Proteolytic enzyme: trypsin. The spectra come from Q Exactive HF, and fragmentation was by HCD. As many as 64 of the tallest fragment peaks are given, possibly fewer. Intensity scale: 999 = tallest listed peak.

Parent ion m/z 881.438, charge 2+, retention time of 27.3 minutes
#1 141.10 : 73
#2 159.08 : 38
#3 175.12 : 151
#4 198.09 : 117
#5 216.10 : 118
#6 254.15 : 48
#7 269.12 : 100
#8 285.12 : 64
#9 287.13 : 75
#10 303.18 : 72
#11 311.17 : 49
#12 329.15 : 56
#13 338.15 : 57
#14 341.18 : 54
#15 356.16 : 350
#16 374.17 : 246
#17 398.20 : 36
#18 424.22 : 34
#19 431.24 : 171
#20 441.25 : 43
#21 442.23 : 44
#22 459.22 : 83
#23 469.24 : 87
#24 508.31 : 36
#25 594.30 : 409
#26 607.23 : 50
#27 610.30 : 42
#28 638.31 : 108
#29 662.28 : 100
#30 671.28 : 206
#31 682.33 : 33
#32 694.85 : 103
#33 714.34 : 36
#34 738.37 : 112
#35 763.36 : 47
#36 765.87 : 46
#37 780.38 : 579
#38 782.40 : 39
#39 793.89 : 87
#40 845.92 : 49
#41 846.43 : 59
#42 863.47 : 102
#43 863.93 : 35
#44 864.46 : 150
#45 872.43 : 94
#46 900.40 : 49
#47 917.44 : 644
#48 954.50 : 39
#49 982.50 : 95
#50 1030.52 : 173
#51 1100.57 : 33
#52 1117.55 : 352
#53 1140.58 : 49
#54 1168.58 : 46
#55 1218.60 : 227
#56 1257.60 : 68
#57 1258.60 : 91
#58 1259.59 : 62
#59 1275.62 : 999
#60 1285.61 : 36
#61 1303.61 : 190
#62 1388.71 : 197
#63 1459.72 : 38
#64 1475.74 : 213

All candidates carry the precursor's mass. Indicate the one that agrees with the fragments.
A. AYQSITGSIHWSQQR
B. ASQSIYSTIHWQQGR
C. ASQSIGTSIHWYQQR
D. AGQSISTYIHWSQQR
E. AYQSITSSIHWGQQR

Answer: C (ASQSIGTSIHWYQQR). Matched b and y ions by option: 6 for A, 12 for B, 21 for C, 8 for D and 5 for E.

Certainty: 99%
Assignments: 175.12 = y1, 303.18 = y2, 431.24 = y3, 594.30 = y4, 780.38 = y5, 917.44 = y6, 1030.52 = y7, 1117.55 = y8, 1218.60 = y9, 1275.62 = y10, 638.31 = y10^2, 1388.71 = y11, 694.85 = y11^2, 1475.74 = y12, 738.37 = y12^2, 845.92 = y14^2, 159.08 = b2, 287.13 = b3, 374.17 = b4, 982.50 = b10, 1168.58 = b11, 900.40 = y6-NH3, 1257.60 = y10-H2O, 1258.60 = y10-NH3, 793.89 = y13-NH3^2, 269.12 = b3-H2O, 356.16 = b4-H2O, 469.24 = b5-H2O, 714.34 = b8-H2O, 954.50 = a10, 1140.58 = a11, 872.43 = parent-H2O^2, 198.09 = internal-SQ-H2O, 216.10 = internal-SQ